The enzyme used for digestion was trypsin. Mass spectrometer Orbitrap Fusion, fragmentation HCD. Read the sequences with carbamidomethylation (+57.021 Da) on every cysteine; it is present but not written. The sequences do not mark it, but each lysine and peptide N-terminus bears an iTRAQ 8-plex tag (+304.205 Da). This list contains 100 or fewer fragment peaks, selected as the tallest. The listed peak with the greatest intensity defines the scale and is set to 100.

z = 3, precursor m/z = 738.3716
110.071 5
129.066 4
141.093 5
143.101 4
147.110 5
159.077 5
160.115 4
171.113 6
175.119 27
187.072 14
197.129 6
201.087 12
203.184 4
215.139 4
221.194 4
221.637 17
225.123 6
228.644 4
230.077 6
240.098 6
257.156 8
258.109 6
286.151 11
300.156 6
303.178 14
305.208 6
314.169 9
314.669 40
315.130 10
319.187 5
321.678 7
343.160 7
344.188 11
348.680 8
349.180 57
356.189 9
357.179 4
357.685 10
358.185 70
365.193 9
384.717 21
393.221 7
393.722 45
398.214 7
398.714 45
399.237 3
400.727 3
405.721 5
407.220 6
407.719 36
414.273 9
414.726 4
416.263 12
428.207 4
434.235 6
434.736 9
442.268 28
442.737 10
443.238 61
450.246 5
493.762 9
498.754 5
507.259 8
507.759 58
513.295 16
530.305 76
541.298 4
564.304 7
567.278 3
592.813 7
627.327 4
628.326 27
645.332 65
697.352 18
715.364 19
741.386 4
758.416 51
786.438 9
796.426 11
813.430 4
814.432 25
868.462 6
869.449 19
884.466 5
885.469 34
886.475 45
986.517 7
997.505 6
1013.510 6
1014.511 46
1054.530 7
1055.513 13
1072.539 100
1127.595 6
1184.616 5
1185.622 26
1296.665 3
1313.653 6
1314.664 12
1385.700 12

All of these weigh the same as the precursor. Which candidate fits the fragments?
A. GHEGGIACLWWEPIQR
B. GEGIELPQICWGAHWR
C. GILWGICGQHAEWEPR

Answer: A

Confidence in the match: high, 85%
Labelled peaks:
* 110.071 = immonium H
* 175.119 = y1
* 286.151 = y2-NH3
* 303.178 = y2
* 314.669 = b3++
* 321.678 = y5++
* 399.237 = y3-NH3
* 405.721 = y6-H2O++
* 414.726 = y6++
* 416.263 = y3
* 498.754 = y7-H2O++
* 507.759 = y7++
* 564.304 = y8++
* 628.326 = b3
* 997.505 = y7-NH3
* 1014.511 = y7
* 1127.595 = y8
* 1385.700 = b10